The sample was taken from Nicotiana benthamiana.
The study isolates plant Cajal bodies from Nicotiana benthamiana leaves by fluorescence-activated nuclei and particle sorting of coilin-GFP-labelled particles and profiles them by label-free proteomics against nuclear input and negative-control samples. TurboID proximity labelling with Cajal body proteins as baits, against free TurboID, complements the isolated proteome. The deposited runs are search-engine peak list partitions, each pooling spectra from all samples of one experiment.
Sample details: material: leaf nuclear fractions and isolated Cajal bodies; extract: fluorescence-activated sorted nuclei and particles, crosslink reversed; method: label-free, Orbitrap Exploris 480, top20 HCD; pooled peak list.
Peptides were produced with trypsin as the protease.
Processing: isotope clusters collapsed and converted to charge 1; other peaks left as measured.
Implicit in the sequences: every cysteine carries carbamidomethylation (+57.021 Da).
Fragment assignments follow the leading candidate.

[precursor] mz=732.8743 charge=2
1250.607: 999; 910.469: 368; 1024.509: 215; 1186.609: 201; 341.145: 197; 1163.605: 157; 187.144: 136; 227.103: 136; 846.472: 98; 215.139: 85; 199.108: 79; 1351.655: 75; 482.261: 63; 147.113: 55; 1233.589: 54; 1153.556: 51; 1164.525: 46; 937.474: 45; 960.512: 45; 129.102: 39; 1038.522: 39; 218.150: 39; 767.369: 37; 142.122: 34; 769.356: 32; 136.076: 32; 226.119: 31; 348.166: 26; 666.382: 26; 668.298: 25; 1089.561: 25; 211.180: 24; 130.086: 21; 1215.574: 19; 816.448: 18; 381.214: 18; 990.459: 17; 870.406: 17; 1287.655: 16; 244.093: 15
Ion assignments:
y1-H2O 129.10
y1-NH3 130.09
immonium Y 136.08
y1 147.11
a2 187.14
TP internal 199.11
b2 215.14
y2 218.15
PQ(deam) internal 227.10
Q(deam)N internal 244.09
PQ(deam)N internal 341.15
y3 381.21
y4 482.26
y6 666.38
y8-CH4SO 846.47
b8 870.41
y8 910.47
y9-CH4SO 960.51
y9 1024.51
y10-CH4SO 1089.56
y10 1153.56
y11-CH4SO 1186.61
y11-NH3 1233.59
y11 1250.61
y12-CH4SO 1287.66
y12 1351.66
ID: ITPQ(deam)NPM(ox)AITYAK
ID confidence: 90%
Alternatives: ITPQ(deam)NP(ox)MAITYAK - 5%
Precursor mass error: +0.7 ppm | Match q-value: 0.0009 | Observed mass: 1463.734 Da | Order not shown by the fragments: P6-M7